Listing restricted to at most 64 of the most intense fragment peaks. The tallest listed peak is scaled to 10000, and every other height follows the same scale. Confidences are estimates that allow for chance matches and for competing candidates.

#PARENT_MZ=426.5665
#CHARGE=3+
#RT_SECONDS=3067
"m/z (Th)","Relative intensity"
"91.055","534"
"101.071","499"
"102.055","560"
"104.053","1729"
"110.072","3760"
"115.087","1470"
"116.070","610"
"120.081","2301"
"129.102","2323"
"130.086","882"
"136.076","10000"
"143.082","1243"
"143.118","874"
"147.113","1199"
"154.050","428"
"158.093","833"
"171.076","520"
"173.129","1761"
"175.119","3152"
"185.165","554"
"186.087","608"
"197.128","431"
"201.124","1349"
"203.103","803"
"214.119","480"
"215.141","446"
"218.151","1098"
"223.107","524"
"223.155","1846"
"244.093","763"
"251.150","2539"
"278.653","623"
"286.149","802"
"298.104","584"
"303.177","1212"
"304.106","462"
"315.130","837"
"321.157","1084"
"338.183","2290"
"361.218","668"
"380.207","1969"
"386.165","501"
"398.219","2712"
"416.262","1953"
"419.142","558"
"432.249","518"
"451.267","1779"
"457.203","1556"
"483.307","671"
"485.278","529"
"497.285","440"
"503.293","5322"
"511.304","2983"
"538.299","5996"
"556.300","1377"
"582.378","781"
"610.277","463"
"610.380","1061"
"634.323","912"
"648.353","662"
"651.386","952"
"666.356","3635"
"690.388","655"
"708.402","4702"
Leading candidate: AAANELGISLYR
Match probability: 0.50
Other possibilities: AAANELGLSLYR, 0.50
The sequence fits with Ile and with Leu.
Precursor neutral mass: 1276.678 Da
Explained peaks (top candidate): E immonium 102.055; a2 115.087; Y immonium 136.076; b2 143.082; y1-NH3 158.093; y1 175.119; b3 214.119; int(ANE) 315.130; y2-NH3 321.157; y2 338.183; int(AANE) 386.165; y3 451.267; b5 457.203; y4 538.299; y5 651.386; y6-H2O 690.388; y6 708.402

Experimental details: Species of origin: Maribacter sp. MAR_2009_72. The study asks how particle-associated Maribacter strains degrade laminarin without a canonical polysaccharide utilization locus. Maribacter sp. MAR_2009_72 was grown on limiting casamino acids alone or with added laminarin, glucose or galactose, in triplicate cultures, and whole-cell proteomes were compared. Cells pelleted, bead-beating lysis, short SDS-PAGE run, in-gel trypsin digestion, C18 desalting; EASY-nLC 1200 with self-packed C18 column, 85 min gradient, Q Exactive HF data-dependent top 15 acquisition, label-free quantification. Experimental condition: strain: MAR_2009_72 (DSM 29384); material: cells; medium: HaHa_100V with 0.3 g/L casamino acids; treatment: galactose; dose: 2 g/L; time: harvest at OD600 0.25. Proteins were digested with trypsin. The measurements used Q Exactive HF as the mass spectrometer and HCD for fragmentation.